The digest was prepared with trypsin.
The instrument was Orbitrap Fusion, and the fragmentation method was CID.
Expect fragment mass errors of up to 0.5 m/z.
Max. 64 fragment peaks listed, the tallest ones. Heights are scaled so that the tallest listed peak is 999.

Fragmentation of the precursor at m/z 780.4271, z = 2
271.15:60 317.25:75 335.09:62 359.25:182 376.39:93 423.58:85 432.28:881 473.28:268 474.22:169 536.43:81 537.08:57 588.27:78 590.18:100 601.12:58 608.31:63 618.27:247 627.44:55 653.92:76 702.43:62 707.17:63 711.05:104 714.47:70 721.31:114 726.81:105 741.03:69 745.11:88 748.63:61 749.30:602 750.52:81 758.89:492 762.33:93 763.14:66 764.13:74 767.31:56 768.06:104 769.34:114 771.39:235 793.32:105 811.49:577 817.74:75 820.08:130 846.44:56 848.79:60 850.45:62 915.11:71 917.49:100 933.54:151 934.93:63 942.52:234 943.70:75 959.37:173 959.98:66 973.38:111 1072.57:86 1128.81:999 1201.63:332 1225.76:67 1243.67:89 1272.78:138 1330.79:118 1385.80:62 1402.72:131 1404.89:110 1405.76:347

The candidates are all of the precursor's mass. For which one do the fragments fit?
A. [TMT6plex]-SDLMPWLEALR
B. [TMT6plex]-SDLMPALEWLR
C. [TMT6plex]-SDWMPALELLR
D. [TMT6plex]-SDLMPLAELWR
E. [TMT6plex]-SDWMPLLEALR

Choice E, [TMT6plex]-SDWMPLLEALR.

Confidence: 99%
Fragment annotation:
  271.15 y2-17
  317.25 b1
  359.25 y3
  432.28 b2
  590.18 a3
  618.27 b3
  714.47 y6
  721.31 a4
  749.30 b4
  771.39 prec-18(2+)
  811.49 y7
  846.44 b5
  942.52 y8
  943.70 y8 isotope
  959.37 b6
  1072.57 b7
  1128.81 y9
  1201.63 b8
  1225.76 y10-18
  1243.67 y10
  1272.78 b9
  1385.80 b10